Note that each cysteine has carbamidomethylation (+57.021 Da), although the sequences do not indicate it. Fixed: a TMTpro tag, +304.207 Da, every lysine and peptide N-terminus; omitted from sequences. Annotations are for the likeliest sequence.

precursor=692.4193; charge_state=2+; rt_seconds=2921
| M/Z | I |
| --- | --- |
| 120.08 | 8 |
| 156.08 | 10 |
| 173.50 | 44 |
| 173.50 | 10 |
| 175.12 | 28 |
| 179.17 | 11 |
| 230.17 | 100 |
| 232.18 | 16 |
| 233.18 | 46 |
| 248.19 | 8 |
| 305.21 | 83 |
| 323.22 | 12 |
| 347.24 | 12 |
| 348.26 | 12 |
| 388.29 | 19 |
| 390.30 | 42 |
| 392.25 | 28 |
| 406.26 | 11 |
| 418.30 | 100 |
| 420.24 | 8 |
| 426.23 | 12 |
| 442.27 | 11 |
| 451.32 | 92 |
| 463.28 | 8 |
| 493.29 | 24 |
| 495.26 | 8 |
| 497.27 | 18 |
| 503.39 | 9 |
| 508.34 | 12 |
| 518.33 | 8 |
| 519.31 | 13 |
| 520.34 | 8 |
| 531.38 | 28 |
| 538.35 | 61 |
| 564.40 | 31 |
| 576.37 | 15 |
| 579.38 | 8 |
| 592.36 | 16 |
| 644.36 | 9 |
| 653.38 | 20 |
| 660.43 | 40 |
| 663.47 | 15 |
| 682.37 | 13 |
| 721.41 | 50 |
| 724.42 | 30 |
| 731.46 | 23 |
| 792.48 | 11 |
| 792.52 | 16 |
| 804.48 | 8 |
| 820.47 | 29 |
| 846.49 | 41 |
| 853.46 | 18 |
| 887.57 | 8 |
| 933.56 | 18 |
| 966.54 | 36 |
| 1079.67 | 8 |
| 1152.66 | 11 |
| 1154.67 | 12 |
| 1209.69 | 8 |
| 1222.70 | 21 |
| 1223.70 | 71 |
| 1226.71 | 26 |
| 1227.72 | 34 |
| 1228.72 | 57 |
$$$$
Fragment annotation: 451.32 (y1+); 538.35 (y2+); 653.38 (y3+); 724.42 (y4+); 853.46 (y5+); 966.54 (y6+); 418.30 (b1+); 531.38 (b2+); 660.43 (b3+); 731.46 (b4+); 846.49 (b5+); 520.34 (y2-H2O+); 390.30 (a1+); 503.39 (a2+); 305.21 (cleaved tag)
Call: LLEADSK, probability 99%
Chemical formula: C49[13C]14H108N10[15N]4O19; Monoisotopic mass: 1382.8266 Da; Explained intensity: 39%; Backbone bonds with an ion: 6 of 6; From protein: Ecotropic viral integration site 5-like (Evi5l, A0A0G2K1A4); Residues: 52-58; Species: Rattus norvegicus; Precursor neutral mass: 1382.824 Da

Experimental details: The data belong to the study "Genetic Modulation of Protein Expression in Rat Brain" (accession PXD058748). The sample analysed here came from Rattus norvegicus. Recorded for this sample: material: whole brain. Peptides were produced with trypsin as the protease. Which instrument and fragmentation? Orbitrap Fusion and HCD.